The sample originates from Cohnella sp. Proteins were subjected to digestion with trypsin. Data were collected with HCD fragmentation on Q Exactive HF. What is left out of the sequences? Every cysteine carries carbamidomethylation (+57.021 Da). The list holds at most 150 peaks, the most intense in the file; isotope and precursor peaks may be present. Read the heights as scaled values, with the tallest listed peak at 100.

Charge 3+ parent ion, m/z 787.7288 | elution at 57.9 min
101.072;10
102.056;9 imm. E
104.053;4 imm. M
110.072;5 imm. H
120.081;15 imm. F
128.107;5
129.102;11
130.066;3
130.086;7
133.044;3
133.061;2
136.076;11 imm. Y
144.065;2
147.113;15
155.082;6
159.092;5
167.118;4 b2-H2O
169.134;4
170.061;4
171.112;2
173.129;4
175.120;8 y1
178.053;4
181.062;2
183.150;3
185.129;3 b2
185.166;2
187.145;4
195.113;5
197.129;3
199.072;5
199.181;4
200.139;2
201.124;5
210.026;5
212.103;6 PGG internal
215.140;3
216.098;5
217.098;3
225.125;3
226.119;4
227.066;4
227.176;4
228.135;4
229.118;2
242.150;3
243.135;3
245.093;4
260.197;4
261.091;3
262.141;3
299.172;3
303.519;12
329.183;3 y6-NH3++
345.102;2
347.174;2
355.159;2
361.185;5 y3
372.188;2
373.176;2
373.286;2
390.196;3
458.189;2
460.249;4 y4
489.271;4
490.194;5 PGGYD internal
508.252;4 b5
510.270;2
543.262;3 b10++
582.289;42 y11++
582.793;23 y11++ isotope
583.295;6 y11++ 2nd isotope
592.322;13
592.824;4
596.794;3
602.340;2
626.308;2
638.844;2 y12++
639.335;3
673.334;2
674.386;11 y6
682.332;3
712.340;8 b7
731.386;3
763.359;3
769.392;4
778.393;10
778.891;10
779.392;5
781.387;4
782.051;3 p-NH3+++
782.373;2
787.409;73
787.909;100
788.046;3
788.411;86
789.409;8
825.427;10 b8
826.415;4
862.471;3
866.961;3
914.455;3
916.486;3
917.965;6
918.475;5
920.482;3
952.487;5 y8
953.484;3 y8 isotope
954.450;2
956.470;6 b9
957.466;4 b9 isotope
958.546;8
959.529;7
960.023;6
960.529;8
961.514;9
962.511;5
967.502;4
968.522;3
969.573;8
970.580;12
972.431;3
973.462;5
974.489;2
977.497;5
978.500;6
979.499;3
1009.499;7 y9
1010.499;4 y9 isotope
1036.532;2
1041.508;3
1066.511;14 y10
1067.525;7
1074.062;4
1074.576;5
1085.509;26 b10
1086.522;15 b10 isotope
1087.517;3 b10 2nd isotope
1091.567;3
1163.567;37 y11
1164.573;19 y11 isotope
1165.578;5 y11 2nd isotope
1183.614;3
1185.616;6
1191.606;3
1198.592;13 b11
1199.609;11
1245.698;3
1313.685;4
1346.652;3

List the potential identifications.
* LADAHGFIMELPGGYDTIVGER 99%

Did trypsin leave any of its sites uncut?
No, none.

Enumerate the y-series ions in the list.
y1, y3, y4, y6, y8, y9, y10, y11 and y12.

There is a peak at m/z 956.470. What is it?
m/z 956.470 is due to b9, that is, the first 9 residues (LADAHGFIM), charge 1+.